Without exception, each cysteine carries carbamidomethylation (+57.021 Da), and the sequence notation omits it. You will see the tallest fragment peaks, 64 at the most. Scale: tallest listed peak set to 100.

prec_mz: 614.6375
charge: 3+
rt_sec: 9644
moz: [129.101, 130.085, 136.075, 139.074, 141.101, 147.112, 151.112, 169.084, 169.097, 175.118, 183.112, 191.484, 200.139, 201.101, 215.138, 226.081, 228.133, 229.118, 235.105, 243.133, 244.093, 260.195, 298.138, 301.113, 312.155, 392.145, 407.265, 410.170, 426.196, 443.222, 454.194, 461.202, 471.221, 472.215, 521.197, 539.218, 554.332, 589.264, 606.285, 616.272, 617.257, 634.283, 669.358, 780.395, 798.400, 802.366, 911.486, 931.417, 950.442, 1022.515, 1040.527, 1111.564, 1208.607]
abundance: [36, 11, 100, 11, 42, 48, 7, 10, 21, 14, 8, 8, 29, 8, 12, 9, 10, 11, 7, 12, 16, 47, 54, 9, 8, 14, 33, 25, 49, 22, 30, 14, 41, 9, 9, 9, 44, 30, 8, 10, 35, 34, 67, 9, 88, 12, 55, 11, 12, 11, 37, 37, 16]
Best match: GGENIYPAELEDFFLK, 99%
Calculated mass: 1840.8883 Da
Precursor mass error: +1.3 ppm
Matched intensity: 84%
Cleavages seen: 12 of 15
Organism: Mus musculus
Observed mass: 1840.891 Da
Order not shown by the fragments: G1-E3, N4-I5
Explained peaks:
129.101 y1-H2O
130.085 y1-NH3
136.075 imm(Y)
141.101 PA-CO internal
147.112 y1
169.097 PA internal
200.139 NI-CO internal
215.138 EL-CO internal
226.081 b3-H2O
228.133 NI internal
243.133 EL internal
244.093 b3
260.195 y2
298.138 PAE internal
301.113 GEN internal
392.145 EDF internal
407.265 y3
410.170 DFF internal
443.222 a5
454.194 b5-NH3
461.202 YPAE internal
471.221 b5
554.332 y4
606.285 a6
616.272 b6-H2O
617.257 b6-NH3
634.283 b6
669.358 y5
780.395 y6-H2O
798.400 y6
802.366 b8
911.486 y7
931.417 b9
1022.515 y8-H2O
1040.527 y8
1111.564 y9
1208.607 y10

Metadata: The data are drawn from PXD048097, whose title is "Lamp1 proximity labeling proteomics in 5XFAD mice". Source organism: Mus musculus. Digest: trypsin. Instrument = Q Exactive; fragmentation = HCD.